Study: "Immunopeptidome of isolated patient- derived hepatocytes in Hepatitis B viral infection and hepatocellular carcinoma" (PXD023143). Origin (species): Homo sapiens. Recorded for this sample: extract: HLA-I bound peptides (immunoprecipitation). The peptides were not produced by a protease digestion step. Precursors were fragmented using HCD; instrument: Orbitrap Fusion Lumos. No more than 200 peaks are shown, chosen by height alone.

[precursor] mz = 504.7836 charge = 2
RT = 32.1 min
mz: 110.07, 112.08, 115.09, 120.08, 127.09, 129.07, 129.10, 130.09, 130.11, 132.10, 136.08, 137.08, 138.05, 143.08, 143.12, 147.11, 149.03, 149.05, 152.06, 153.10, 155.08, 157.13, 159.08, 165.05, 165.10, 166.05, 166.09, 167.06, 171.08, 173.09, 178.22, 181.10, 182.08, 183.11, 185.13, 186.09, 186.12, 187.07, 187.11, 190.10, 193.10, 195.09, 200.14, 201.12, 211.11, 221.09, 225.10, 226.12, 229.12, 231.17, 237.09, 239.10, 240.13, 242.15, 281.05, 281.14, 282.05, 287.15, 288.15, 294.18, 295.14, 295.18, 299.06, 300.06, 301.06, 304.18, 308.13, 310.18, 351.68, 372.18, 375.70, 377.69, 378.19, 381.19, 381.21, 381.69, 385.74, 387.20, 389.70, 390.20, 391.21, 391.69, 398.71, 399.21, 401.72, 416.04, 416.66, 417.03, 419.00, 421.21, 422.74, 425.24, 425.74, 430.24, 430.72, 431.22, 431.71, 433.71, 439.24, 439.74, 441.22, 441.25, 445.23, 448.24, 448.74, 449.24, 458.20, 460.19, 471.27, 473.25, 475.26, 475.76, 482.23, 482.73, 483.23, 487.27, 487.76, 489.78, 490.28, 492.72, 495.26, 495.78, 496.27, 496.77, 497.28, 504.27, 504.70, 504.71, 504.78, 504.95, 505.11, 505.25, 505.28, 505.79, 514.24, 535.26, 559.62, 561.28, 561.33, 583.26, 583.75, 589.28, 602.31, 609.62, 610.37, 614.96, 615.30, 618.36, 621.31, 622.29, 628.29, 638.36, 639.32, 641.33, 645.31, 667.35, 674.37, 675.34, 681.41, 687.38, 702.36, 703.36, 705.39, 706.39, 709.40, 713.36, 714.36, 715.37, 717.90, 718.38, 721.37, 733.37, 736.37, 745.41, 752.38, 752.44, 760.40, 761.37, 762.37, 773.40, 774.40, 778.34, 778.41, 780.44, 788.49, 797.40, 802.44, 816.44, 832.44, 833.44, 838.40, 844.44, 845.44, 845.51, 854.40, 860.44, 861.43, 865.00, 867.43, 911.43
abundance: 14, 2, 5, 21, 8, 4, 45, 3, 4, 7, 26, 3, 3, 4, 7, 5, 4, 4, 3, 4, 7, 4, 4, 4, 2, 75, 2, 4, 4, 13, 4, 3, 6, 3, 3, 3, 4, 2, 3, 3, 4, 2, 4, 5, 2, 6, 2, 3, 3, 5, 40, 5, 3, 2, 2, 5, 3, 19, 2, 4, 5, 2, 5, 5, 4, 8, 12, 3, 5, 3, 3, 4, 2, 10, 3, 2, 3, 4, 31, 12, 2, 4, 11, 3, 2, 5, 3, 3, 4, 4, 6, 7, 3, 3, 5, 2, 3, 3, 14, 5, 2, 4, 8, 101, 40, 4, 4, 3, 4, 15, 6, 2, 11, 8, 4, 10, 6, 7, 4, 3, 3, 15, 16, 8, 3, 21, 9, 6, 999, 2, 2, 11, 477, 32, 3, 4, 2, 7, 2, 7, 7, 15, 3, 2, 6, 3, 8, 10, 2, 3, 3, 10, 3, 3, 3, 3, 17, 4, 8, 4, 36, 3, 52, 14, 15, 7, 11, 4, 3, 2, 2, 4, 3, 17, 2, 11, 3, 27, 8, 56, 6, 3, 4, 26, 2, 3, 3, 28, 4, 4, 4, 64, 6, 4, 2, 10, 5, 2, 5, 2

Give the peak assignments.
ion	m/z
y1+ +L	132.10
y2+ +V	231.17
y5+ +SSR	561.33
y6+ +G	618.36
y7+ +S	705.39
b2+ +FR	304.18
b5+ +SGS	535.26
b6+ +S	622.29
b7+ +R	778.41
b7++	389.70
b8++ +V	439.24
y7-H2O+	687.38
y8-NH3++	422.74
b2-NH3+	287.15
b7-NH3+	761.37
b7-NH3++	381.19
b8-NH3+	860.44
b8-H2O++	430.24
b8-NH3++	430.72
prec-H2O++	495.78
prec-NH3++	496.27
prec++	504.78
F immonium	120.08
b2-NH3+ iso1	288.15
b7-NH3++ iso1	381.69
b7++ iso1	390.20
b8-NH3++ iso1	431.22
b8++ iso1	439.74
prec-NH3++ iso1	496.77
prec-NH3++ iso2	497.28
y7+ iso1	706.39
b7-NH3+ iso1	762.37
b8-NH3+ iso1	861.43

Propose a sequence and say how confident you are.
FRSGSSRVL, 0.98